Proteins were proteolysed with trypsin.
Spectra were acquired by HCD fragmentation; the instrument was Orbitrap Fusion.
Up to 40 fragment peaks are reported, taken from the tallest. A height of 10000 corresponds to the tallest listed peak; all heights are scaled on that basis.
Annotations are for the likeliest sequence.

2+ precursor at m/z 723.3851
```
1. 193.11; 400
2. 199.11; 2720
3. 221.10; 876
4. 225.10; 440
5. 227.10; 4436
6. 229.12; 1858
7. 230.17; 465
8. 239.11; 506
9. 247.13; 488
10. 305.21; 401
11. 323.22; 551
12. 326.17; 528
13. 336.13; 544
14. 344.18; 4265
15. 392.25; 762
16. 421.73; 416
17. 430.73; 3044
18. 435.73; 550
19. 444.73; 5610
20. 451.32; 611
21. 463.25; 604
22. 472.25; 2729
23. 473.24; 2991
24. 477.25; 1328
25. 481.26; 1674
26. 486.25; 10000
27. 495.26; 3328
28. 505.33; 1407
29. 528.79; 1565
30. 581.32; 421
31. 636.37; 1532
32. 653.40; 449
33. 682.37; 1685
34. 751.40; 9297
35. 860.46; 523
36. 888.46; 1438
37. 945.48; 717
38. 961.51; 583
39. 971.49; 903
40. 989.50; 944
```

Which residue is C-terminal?
V, valine.

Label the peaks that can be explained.
199.11	internal PE-CO
221.10	internal HT-H2O
227.10	internal PE
229.12	y2-H2O+
239.11	internal HT
247.13	y2+
305.21	tag ion
326.17	y3-H2O+
344.18	y3+
392.25	b1+
435.73	b5-H2O++
444.73	b5++
486.25	b6-H2O++
495.26	b6++
505.33	b2+
636.37	b3+
751.40	b4+
860.46	a5+
888.46	b5+
961.51	a6+
971.49	b6-H2O+
989.50	b6+

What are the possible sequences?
{"[TMTpro]-SLMDHTIPEV": "confident"}